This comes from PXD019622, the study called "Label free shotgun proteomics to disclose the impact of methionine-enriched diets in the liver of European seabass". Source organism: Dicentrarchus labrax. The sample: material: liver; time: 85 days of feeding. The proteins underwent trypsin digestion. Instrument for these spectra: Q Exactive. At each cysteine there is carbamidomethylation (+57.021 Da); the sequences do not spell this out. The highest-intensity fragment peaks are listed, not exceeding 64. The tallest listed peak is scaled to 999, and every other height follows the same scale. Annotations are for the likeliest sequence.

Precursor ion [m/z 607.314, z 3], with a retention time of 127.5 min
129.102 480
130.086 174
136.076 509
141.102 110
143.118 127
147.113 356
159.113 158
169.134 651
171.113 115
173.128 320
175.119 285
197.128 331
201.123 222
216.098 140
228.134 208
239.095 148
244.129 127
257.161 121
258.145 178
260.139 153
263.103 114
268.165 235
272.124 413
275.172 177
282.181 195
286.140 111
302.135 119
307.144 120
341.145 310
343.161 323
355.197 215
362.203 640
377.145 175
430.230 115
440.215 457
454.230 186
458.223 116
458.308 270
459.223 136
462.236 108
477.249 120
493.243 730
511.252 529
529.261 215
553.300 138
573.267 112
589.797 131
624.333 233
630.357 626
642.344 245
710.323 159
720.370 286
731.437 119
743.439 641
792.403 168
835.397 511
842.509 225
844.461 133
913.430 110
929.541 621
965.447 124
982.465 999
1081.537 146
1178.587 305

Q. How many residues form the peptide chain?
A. 17 residues in total.

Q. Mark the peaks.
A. 147.11 [y1 +K]; 275.17 [y2 +Q]; 362.20 [y3 +S]; 493.24 [y4 +M]; 720.37 [y6 +NI]; 835.40 [y7 +D]; 982.47 [y8 +F]; 1081.54 [y9 +V]; 1178.59 [y10 +P]; 589.80 [y10++]; 201.12 [b2 +IS]; 642.34 [b7]; 129.10 [y1-H2O]; 130.09 [y1-NH3]; 257.16 [y2-H2O]; 258.15 [y2-NH3]; 965.45 [y8-NH3]; 282.18 [b3-H2O]; 454.23 [b5-H2O]; 553.30 [b6-H2O]; 624.33 [b7-H2O]; 173.13 [a2]; 228.13 [int(GVA)]; 268.17 [int(VAP)]; 272.12 [int(VDG)]; 302.14 [int(SVD)]; 343.16 [int(DNI)]; 377.15 [int(FDN)]; 459.22 [int(PVFD)]; 573.27 [int(PVFDN)]

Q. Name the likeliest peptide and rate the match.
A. ISVDGVAPVFDNIMSQK
Confidence: 0.99
Next best: none
Looks chimeric with: ATLSVLGDILGR/2 at m/z 607.86, with 175.12 [y1]; 458.31 [y4]; 630.36 [y6]; 743.44 [y7]; 842.51 [y8]; 929.54 [y9]